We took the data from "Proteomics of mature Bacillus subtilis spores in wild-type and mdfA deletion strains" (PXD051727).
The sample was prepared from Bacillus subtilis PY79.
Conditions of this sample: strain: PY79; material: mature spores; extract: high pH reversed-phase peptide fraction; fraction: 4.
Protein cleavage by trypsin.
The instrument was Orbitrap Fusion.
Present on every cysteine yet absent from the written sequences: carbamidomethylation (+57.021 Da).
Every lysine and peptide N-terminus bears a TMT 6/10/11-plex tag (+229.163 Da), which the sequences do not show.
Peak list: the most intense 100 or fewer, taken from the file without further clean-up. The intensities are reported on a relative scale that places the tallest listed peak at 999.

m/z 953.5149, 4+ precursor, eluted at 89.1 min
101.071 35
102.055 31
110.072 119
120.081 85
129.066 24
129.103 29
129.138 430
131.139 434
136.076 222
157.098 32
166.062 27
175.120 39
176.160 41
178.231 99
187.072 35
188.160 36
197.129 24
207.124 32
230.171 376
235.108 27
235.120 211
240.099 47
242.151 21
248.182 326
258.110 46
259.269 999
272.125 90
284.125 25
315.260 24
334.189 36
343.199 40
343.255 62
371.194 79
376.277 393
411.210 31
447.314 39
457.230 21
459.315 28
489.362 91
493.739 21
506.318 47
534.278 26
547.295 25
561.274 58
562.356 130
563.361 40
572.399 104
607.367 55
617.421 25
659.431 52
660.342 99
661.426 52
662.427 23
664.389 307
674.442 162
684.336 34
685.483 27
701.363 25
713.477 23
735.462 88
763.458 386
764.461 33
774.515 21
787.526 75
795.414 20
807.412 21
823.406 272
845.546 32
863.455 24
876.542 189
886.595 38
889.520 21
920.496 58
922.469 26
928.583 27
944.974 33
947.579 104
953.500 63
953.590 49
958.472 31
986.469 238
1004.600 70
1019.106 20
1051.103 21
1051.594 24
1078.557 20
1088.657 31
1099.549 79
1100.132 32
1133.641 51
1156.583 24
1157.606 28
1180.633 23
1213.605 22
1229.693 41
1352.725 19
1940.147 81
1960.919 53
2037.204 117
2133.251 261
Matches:
- SDEVYYIGGSEALPPPLSKDEEQVLLM[Oxidation]K, strong
Modified residues: oxidation on M27; Molecular formula: C163[13C]12H279N34[15N]3O54S; Theoretical neutral mass: 3810.0257 Da; Explained intensity: 35%; Bond coverage: 9 of 27; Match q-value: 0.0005; Protein: RNA polymerase sigma-E factor (sigE, P06222); Residues: 23-50; Organism: Bacillus subtilis; Order not fixed by the main ion series: S1-E3, S10-P14, P15-M27
Assignments:
| m/z | ion |
|---|---|
| 101.071 | imm. Q |
| 102.055 | imm. E |
| 129.138 | tag reporter |
| 131.139 | tag reporter |
| 136.076 | imm. Y |
| 230.171 | tag ion |
| 376.277 | y1 |
| 459.315 | y2-CH4SO |
| 561.274 | b3 |
| 572.399 | y3-CH4SO |
| 660.342 | b4 |
| 685.483 | y4-CH4SO |
| 795.414 | a5 |
| 823.406 | b5 |
| 958.472 | a6 |
| 986.469 | b6 |
| 1019.106 | y14-CH4SO(2+) |
| 1051.103 | y14(2+) |
| 1099.549 | b7 |
| 1156.583 | b8 |
| 1213.605 | b9 |
| 1940.147 | y13-CH4SO |
| 2037.204 | y14-CH4SO |